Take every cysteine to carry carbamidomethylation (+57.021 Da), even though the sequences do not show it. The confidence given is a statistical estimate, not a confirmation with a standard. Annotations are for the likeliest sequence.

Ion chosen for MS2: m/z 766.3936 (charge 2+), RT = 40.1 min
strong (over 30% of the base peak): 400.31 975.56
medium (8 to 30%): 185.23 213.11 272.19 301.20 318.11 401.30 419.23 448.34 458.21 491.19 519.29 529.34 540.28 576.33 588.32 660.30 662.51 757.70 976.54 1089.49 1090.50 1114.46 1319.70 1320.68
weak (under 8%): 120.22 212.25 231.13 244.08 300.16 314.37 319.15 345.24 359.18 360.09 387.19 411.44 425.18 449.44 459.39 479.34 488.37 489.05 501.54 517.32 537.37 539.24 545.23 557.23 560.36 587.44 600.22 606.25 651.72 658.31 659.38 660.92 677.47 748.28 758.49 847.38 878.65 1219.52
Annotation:
400.31 → y3
662.51 → y5
878.65 → y7
975.56 → y8
488.37 → y8^2
1089.49 → y9
545.23 → y9^2
1319.70 → y11
660.30 → y11^2
213.11 → b2
314.37 → b3
557.23 → b5
425.18 → b4-H2O
539.24 → b5-H2O
540.28 → b5-NH3
1114.46 → b10-H2O
185.23 → a2
529.34 → a5
757.70 → parent-H2O^2
120.22 → immonium F
401.30 → y3 13C
976.54 → y8 13C
1090.50 → y9 13C
1320.68 → y11 13C
Proposed peptide: VLTENPSEFDPRK (99%)
Modifications: none | Chemical formula: C67H106N18O23 | Calculated mass: 1530.7678 Da | Cleavages seen: 7 of 12 | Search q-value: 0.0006 | Neutral mass: 1530.773 Da

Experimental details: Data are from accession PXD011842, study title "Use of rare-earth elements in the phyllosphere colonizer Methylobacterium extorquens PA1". Organism: Methylorubrum extorquens PA1. Sample details: strain: PA1; material: bacterial cells. The protease used was trypsin. How were the spectra acquired? On Orbitrap Fusion, using HCD. Fragment tolerance: 0.5 m/z.